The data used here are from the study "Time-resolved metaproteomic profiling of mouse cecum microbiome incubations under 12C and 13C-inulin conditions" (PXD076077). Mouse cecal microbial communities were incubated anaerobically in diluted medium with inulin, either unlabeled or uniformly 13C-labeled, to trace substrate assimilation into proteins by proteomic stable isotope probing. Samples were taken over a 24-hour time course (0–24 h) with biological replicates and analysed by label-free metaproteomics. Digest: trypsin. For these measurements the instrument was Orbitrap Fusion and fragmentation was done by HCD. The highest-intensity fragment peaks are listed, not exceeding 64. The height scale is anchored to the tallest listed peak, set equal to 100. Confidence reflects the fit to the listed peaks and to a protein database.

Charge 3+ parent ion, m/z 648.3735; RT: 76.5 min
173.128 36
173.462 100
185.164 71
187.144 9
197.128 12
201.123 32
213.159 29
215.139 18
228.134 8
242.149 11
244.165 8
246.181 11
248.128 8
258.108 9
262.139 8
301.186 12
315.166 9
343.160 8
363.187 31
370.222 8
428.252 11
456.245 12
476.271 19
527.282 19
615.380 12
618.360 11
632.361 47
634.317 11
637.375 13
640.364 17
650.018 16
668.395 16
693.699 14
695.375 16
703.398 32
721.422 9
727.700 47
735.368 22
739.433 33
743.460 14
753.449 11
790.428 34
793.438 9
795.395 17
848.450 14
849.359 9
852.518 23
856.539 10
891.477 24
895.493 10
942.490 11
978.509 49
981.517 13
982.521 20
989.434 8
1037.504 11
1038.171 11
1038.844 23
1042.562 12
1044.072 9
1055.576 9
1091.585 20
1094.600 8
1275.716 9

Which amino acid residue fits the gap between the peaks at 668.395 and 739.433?
The match is alanine (A): gap 71.038, residue mass 71.037.

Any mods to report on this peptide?
Yes (deamidation on N3).

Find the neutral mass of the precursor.
Using (m/z − 1.00728) × 3, the mass is 1942.099 Da.

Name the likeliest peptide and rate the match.
#1 VLN(+0.98)GLGIAIISTSAGVITDK, probability 0.90

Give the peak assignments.
* 262.14 = y2 +DK
* 363.19 = y3 +T
* 476.27 = y4 +I
* 632.36 = y6 +GV
* 703.40 = y7 +A
* 790.43 = y8 +S
* 891.48 = y9 +T
* 978.51 = y10 +S
* 1091.59 = y11 +I
* 1275.72 = y13 +AI
* 213.16 = b2 +VL
* 668.40 = b7
* 739.43 = b8 +A
* 852.52 = b9 +I
* 721.42 = b8-H2O
* 185.16 = a2
* 228.13 = internal GLG
* 242.15 = internal GIA
* 315.17 = internal SAGV
* 343.16 = internal N(+0.98)GLG

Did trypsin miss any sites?
None were missed.